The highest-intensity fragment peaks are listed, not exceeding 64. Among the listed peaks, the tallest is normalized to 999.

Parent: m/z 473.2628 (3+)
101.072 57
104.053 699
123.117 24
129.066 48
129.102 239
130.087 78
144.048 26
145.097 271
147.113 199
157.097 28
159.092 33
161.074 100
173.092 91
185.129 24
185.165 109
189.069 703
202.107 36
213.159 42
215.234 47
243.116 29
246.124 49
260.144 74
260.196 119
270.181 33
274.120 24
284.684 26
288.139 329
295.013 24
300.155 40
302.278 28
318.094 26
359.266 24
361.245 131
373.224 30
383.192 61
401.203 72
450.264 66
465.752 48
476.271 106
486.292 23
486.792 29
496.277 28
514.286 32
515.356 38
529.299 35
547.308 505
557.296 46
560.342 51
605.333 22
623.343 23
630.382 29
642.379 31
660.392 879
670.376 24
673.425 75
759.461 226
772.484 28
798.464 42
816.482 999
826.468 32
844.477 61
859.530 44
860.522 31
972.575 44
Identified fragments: 147.113 = y1 +K, 260.196 = y2 +I, 359.266 = y3 +V, 515.356 = y5 +GV, 630.382 = y6 +D, 844.477 = y8 +DV, 972.575 = y9 +K, 486.792 = y9 2+, 623.343 = y11 2+ +SW, 173.092 = b2 +TA, 129.102 = y1-H2O, 130.087 = y1-NH3, 826.468 = y8-H2O, 145.097 = a2, 159.092 = imm W
Ranking:
#1 TASWKDVDGVVIK, 90%
Mods: none; Molecular formula: C64H104N16O20; Calculated mass: 1416.7613 Da; Error: +3.7 ppm; Matched intensity: 17%; Backbone bonds with an ion: 8 of 12; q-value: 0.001; Protein match: Peptidyl-prolyl cis-trans isomerase (Esi_0038_0163, D8LM37); Location: 16-28; Taxon: Ectocarpus siliculosus; Observed mass: 1416.767 Da; Order taken from the database: T1-A2, S3-W4, D6-V7, G9-V10

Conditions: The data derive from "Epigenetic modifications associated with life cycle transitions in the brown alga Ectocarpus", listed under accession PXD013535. The sample originates from Ectocarpus siliculosus. Experimental condition: strain: Ec32; material: histones from isolated nuclei; extract: acid-extracted histones, SDS-PAGE gel band, protease digest. Proteolytic enzyme: trypsin. Instrument used: Q Exactive HF-X. Fragmentation used: HCD.